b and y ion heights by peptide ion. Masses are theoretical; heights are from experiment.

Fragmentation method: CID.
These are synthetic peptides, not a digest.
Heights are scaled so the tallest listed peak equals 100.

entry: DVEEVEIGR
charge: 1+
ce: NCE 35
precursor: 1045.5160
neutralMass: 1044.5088
mz:344.145 int:1 [b3]
mz:345.224 int:10 [y3]
mz:473.188 int:5 [b4]
mz:474.267 int:2 [y4]
mz:572.256 int:5 [b5]
mz:573.336 int:22 [y5]
mz:701.299 int:7 [b6]
mz:702.378 int:26 [y6]
mz:814.383 int:2 [b7]
mz:831.421 int:3 [y7]
mz:930.489 int:100 [y8]
//

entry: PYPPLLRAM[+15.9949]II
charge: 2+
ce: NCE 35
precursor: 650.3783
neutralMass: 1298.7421
mz:261.123 int:2 [b2]
mz:455.229 int:1 [b4]
mz:471.794 int:2 [y8²⁺]
mz:520.320 int:100 [y9²⁺]
mz:528.289 int:2 [b9²⁺]
mz:584.831 int:9 [b10²⁺]
mz:601.852 int:1 [y10²⁺]
mz:619.360 int:2 [y5]
mz:942.581 int:3 [y8]
mz:1039.633 int:8 [y9]
//

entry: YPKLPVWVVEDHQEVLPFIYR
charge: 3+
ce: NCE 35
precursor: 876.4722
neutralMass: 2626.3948
mz:338.182 int:1 [y2]
mz:389.218 int:5 [b3]
mz:451.266 int:2 [y3]
mz:454.274 int:3 [y7²⁺]
mz:492.289 int:3 [b8²⁺]
mz:502.302 int:18 [b4]
mz:518.795 int:2 [y8²⁺]
mz:541.823 int:1 [b9²⁺]
mz:598.335 int:3 [y4]
mz:599.355 int:2 [b5]
mz:606.345 int:3 [b10²⁺]
mz:651.354 int:12 [y10²⁺]
mz:663.858 int:3 [b11²⁺]
mz:695.388 int:30 [y5]
mz:698.424 int:4 [b6]
mz:708.867 int:8 [y11²⁺]
mz:732.388 int:6 [b12²⁺]
mz:773.388 int:4 [y12²⁺]
mz:796.417 int:10 [b13²⁺]
mz:808.472 int:12 [y6]
mz:822.923 int:21 [y13²⁺]
mz:860.938 int:7 [b14²⁺]
mz:907.540 int:8 [y7]
mz:910.473 int:8 [b15²⁺]
mz:965.497 int:6 [y15²⁺]
mz:967.015 int:12 [b16²⁺]
mz:983.571 int:5 [b8]
mz:1015.031 int:4 [y16²⁺]
mz:1036.583 int:12 [y8]
mz:1063.557 int:100 [y17²⁺]
mz:1082.640 int:1 [b9]
mz:1089.075 int:4 [b18²⁺]
mz:1120.099 int:30 [y18²⁺]
mz:1145.617 int:3 [b19²⁺]
mz:1164.641 int:9 [y9]
mz:1184.147 int:8 [y19²⁺]
mz:1211.682 int:5 [b10]
mz:1227.149 int:3 [b20²⁺]
mz:1301.700 int:3 [y10]
mz:1326.709 int:6 [b11]
mz:1416.727 int:2 [y11]
mz:1545.770 int:2 [y12]
//